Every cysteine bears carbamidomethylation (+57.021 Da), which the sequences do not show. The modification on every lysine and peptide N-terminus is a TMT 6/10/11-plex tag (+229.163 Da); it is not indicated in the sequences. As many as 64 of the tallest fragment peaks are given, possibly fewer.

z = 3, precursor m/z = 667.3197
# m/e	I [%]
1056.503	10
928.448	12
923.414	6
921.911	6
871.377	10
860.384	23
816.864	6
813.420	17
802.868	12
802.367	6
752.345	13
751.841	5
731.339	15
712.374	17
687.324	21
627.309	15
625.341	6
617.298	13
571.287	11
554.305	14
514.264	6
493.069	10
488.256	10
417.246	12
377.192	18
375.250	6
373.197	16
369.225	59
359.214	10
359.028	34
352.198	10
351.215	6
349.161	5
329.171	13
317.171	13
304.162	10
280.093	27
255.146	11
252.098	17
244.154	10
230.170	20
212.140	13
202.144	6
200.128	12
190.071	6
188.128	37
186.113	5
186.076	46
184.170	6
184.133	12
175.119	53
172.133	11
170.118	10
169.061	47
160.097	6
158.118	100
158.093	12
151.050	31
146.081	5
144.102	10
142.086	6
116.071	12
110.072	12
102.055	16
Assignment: EEENEIREDEEPPR [99%]
Modified residues: only the fixed ones; Calculated monoisotopic mass: 1998.9333 Da; Error: +2.0 ppm; Matched intensity: 30%; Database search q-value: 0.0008; Residues whose order the peaks leave open: I6-R7, E8-D9
Peak assignments: imm E at 102.055; y1-NH3 at 158.093; y1 at 175.119; whole tag at 230.170; y2-NH3 at 255.146; y3-H2O at 351.215; y3-NH3 at 352.198; b1 at 359.214; y3 at 369.225; b2 at 488.256; internal-IRED at 514.264; b3 at 617.298; y5 at 627.309; b9^2 at 687.324; b4 at 731.339; b10^2 at 751.841; b5 at 860.384; y7 at 871.377

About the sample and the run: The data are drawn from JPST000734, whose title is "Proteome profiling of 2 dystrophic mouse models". The biological material was derived from Mus musculus. Protease used: trypsin. Note that the data were acquired on Q Exactive with HCD fragmentation.